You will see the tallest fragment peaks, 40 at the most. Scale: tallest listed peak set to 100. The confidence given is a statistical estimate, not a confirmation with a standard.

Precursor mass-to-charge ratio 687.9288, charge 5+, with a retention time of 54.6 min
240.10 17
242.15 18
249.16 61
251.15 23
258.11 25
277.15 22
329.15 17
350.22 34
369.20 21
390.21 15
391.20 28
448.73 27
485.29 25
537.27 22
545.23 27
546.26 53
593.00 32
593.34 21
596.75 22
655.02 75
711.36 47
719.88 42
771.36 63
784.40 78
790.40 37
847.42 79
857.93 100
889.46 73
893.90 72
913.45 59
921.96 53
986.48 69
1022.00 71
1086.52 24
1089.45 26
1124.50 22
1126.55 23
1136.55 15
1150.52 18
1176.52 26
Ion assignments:
y_14++	857.93
y_13++	784.40
y_17++	1022.00
y_16++	986.48
y_15-NH3++	913.45
y_15++	921.96
y_12-NH3++	711.36
y_12++	719.88
y_18++	1086.52
y_9	1126.55
y_3	369.20
int(QEA)	329.15
b_10	1136.55
Possible sequences: {"ALQDQEHTVNQEAEQFEQAIEKDKQEHGR": "fairly high, 90%"}
Theoretical neutral mass: 3434.6087 Da
Precursor error: -0.3 ppm
Bond coverage: 10 of 28
Precursor neutral mass: 3434.608 Da

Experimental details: The sample was prepared from Mus musculus. Sample conditions: material: nuclear extract; extract: GFP-trap immunoprecipitate. The proteins were cleaved with trypsin. Setup: Q Exactive HF-X, HCD.